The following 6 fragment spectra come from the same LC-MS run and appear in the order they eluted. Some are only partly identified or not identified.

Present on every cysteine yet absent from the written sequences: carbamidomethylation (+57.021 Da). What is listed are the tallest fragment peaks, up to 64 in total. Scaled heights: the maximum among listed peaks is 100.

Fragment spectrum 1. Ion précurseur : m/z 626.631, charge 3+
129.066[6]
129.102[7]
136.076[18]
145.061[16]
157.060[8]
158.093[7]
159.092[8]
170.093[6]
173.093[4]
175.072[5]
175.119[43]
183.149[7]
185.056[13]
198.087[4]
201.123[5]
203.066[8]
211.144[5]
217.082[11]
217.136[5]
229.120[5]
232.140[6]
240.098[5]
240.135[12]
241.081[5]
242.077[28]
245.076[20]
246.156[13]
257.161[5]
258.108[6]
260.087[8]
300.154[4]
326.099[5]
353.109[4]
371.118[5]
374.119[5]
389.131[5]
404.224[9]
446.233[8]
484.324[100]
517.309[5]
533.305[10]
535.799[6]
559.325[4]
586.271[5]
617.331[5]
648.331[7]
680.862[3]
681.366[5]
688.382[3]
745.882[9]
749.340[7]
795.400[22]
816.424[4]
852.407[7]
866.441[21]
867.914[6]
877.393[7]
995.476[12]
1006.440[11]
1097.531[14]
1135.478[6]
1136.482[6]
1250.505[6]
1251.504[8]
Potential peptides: {"GSDEEQYWAGRDPIVR": "good, 90%"}
Elemental formula: C81H120N24O28 | Bonds covered: 6 of 15 | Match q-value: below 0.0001 | From protein: 2-oxoisovalerate dehydrogenase subunit alpha (MLI01_03240, A0A4Y4B3I6)
Ion assignments: y4 (484.324) | y1 (175.119) | b3-H2O (242.077) | immonium Y (136.076) | b2 (145.061) | b3 (260.087) | immonium W (159.092) | y1-NH3 (158.093) | y2-NH3 (257.161) | b4 (389.131) | int. DEE (374.119) | b4-H2O (371.118) | y11++ (680.862)

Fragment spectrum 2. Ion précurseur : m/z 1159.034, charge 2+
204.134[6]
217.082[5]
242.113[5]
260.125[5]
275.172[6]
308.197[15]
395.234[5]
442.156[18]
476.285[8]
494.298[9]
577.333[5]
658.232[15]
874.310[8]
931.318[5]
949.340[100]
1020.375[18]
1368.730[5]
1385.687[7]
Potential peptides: {"TSAASPPLSVTITAAPGDGDTDTDG": "tentative, 60%", "something else": "tentative, 40%"}
Ion assignments: y10 (949.340) | int. PGDGD (442.156) | y11 (1020.375) | int. PPL (308.197) | int. PPLSV (494.298) | y10-H2O (931.318) | b15 (1368.730) | b3-H2O (242.113) | int. DT (217.082) | b3 (260.125)

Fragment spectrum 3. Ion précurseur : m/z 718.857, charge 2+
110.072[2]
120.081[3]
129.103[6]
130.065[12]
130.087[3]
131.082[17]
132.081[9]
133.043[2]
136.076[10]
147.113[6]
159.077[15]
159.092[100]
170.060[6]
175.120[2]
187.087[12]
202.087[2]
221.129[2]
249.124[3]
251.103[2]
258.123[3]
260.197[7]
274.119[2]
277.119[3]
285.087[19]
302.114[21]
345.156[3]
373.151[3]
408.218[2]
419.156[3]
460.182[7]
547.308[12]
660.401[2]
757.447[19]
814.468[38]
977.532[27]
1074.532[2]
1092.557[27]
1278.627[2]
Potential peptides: {"SAWDYGPLGTELK": "firm, 99%"}
Elemental formula: C66H97N15O21 | Bonds covered: 8 of 12 | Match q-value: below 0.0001
Ion assignments: immonium W (159.092) | y8 (814.468) | y10 (1092.557) | y9 (977.532) | int. WD (302.114) | y7 (757.447) | a2 (131.082) | b2 (159.077) | y5 (547.308) | immonium Y (136.076) | y2 (260.197) | b4 (460.182) | y1-H2O (129.103) | y1 (147.113) | int. AW (258.123) | int. AWD (373.151) | b3 (345.156) | y1-NH3 (130.087) | y11 (1278.627) | int. WD-CO (274.119)

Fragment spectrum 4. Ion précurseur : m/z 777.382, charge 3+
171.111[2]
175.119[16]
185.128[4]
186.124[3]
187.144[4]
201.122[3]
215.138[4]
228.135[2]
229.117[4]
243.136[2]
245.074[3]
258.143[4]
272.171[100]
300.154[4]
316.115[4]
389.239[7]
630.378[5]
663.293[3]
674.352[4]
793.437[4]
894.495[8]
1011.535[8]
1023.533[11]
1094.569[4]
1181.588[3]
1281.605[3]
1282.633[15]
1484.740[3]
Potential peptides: {"LADEAYALGGSTSAETYLQIEK": "firm, 99%"}
Elemental formula: C102H160N24O38 | Bonds covered: 11 of 21 | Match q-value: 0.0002
Ion assignments: y11 (1282.633) | y8 (1023.533) | y7 (894.495) | y3 (389.239) | y5 (630.378) | y6 (793.437) | y9 (1094.569) | b2 (185.128) | int. ADE (316.115) | y2-H2O (258.143) | b3 (300.154) | b6 (663.293) | y10 (1181.588) | int. LGG (228.135)

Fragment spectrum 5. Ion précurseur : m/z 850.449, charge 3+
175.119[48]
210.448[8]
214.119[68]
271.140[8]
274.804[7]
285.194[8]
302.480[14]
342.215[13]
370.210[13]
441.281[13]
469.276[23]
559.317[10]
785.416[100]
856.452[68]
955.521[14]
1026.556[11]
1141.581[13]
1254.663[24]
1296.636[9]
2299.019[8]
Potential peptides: {"GGVVGVVSGGFHEILDAVAPELGVDR": "good, 90%"}
Elemental formula: C113H181N31O36 | Bonds covered: 11 of 25 | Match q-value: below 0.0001
Ion assignments: y7 (785.416) | b3 (214.119) | y8 (856.452) | y1 (175.119) | y12 (1254.663) | b6 (469.276) | y9 (955.521) | a5 (342.215) | y11 (1141.581) | b5 (370.210) | a6 (441.281) | y10 (1026.556) | y5 (559.317)

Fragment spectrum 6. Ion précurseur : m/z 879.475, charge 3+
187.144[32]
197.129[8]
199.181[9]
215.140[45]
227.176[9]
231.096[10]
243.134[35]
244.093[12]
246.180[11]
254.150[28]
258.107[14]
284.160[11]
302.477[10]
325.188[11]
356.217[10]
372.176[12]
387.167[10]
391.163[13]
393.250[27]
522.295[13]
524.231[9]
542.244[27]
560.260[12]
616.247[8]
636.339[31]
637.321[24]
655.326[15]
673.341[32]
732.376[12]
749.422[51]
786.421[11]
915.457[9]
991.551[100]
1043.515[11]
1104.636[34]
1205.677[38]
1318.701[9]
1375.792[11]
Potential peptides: {"LSTEELLEQFAGLTLIELNEFVK": "firm, 99%"}
Elemental formula: C121H194N26O39 | Bonds covered: 14 of 22 | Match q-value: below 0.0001 | From protein: 50S ribosomal protein L7/L12 (rplL, A0ACD4B4M9)
Ion assignments: y8 (991.551) | y6 (749.422) | int. LT (215.140) | y10 (1205.677) | int. EL (243.134) | y9 (1104.636) | int. LT-CO (187.144) | b6 (673.341) | y5 (636.339) | y3 (393.250) | b5-H2O (542.244) | b6-H2O (655.326) | int. EQ (258.107) | y4 (522.295) | int. NEF (391.163) | int. NE (244.093) | b5 (560.260) | int. EEL (372.176) | b3-H2O (284.160) | y12 (1375.792) | b9 (1043.515) | y2 (246.180) | b7 (786.421) | int. TE (231.096) | int. ELL (356.217) | parent++ (1318.701) | int. LL-CO (199.181) | b8 (915.457) | int. LL (227.176) | y3++ (197.129)

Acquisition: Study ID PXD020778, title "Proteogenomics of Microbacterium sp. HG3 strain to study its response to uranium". The sample derives from Microbacterium sp. Sample conditions: strain: HG3. The enzyme used for digestion was trypsin. Instrument = Q Exactive HF.